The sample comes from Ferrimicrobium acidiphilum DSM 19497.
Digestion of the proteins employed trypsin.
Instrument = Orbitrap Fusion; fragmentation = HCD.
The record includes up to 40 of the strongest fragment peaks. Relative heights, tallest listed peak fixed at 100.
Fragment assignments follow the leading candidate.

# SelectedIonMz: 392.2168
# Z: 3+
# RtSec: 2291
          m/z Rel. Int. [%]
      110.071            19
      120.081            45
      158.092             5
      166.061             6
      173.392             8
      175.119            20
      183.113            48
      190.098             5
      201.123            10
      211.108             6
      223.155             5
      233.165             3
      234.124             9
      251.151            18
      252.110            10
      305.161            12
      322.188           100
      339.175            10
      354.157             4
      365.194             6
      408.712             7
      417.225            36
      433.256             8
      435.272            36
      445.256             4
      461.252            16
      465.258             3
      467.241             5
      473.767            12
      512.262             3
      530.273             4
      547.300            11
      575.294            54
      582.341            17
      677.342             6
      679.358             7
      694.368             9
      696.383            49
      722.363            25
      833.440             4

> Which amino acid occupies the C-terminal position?
Arginine (R)

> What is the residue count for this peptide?
9 residues.

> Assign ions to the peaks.
y1 175.119, y2 322.188, y3 435.272, y4 582.341, y5 696.383, y6 833.440, y6 2+ 417.225, y7 2+ 473.767, y1-NH3 158.092, y2-NH3 305.161, y5-NH3 679.358, y6-NH3 2+ 408.712, y7-NH3 2+ 465.258, b2-H2O 211.108, b4-H2O 461.252, b5-H2O 575.294, b6-H2O 722.363, a2 201.123, int. LH-CO 223.155, int. LH 251.151, int. HN 252.110, int. LHN 365.194, int. LHNF 512.262, H immonium 110.071, F immonium 120.081

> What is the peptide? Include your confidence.
EVLHNFLFR
Confidence in the match: confident

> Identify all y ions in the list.
y1, y2, y3, y4, y5, y6 and y7.